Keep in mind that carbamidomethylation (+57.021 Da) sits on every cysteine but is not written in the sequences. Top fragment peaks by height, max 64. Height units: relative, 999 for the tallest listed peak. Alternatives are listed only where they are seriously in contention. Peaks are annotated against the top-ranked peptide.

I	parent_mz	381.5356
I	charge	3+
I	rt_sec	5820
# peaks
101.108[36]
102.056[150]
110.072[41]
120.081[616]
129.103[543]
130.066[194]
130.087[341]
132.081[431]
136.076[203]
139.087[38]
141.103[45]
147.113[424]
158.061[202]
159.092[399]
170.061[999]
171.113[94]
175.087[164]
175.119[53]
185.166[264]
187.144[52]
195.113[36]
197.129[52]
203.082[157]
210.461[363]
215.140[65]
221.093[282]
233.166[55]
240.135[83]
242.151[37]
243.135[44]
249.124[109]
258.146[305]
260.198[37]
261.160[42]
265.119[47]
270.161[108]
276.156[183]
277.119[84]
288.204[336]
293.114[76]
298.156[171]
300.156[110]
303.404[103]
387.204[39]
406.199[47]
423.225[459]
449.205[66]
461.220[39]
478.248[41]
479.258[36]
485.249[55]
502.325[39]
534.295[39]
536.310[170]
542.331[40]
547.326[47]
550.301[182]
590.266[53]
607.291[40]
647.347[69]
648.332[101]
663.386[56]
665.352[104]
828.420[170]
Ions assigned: y1 +K 147.11, y2 +E 276.16, y3 +F 423.23, y4 +L 536.31, y5 +E 665.35, y6 +Y 828.42, b3 +WKY 478.25, b4 +E 607.29, y1-H2O 129.10, y1-NH3 130.09, y2-H2O 258.15, y3-NH3 406.20, y5-H2O 647.35, y5-NH3 648.33, b2-NH3 298.16, b3-NH3 461.22, b4-NH3 590.27, internal EL-CO 215.14, internal LF-CO 233.17, internal EL 243.14, internal FE-CO 249.12, internal LF 261.16, internal YE-CO 265.12, internal FE 277.12, internal YE 293.11, internal KYEL 534.30, immonium K 101.11, immonium E 102.06, immonium F 120.08, immonium Y 136.08, immonium W 159.09
Best hit: WKYELFEK - 99%
Chemical formula: C57H79N11O14
Precursor error: +3.6 ppm
Matched intensity: 52%
Cleavages seen: 6 of 7
Taxon: Drosophila melanogaster
Measured neutral mass: 1141.585 Da

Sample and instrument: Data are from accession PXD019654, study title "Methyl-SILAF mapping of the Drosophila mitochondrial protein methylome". The sample was obtained from Drosophila melanogaster. Proteins were proteolysed with trypsin. Fragmentation = HCD.